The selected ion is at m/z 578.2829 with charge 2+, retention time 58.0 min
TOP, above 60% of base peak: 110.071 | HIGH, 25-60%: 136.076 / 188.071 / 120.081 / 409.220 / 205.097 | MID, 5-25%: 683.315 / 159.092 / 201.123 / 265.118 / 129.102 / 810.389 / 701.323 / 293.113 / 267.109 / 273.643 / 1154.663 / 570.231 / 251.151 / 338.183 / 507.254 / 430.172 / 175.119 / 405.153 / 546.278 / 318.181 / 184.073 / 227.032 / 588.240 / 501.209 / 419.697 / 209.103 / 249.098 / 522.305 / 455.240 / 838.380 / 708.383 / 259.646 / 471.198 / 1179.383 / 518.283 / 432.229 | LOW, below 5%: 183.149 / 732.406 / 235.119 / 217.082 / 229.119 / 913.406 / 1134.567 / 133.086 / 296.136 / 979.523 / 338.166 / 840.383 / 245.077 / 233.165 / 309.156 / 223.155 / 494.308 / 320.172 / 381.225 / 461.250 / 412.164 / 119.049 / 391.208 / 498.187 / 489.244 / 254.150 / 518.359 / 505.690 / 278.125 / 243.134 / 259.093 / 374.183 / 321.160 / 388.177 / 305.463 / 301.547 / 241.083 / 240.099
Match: YEHASIHLW (0.99)
Chemical formula: C55H74N14O14
Monoisotopic mass: 1154.5509 Da
Mass error: +0.3 ppm
Protein: Caprin-1 (CAPRIN1, Q14444)
Ions assigned: imm(H) at 110.071, imm(Y) at 136.076, imm(W) at 159.092, internal SI at 201.123, y1 at 205.097, internal HA at 209.103, internal IH-CO at 223.155, internal EH-H2O at 249.098, internal IH at 251.151, a2 at 265.118, internal EH at 267.109, internal HAS-H2O at 278.125, b2 at 293.113, internal HAS at 296.136, y2 at 318.181, internal SIH-H2O at 320.172, internal SIH at 338.183, internal HASI at 409.220, b3-H2O at 412.164, b7++ at 419.697, b3 at 430.172, y7++ at 432.229, y3 at 455.240, b4 at 501.209, b5-H2O at 570.231, b5 at 588.240, b6-H2O at 683.315, b6 at 701.323, y6-H2O at 708.383, a7 at 810.389, b7 at 838.380

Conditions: The sample was obtained from Homo sapiens. Sample details: material: lung tumor tissue; clinical group: non-small cell lung carcinoma; extract: MHC class I immunoprecipitation (W6/32), eluted peptides. The peptides were analyzed without enzymatic digestion. Data acquired on orbitrap.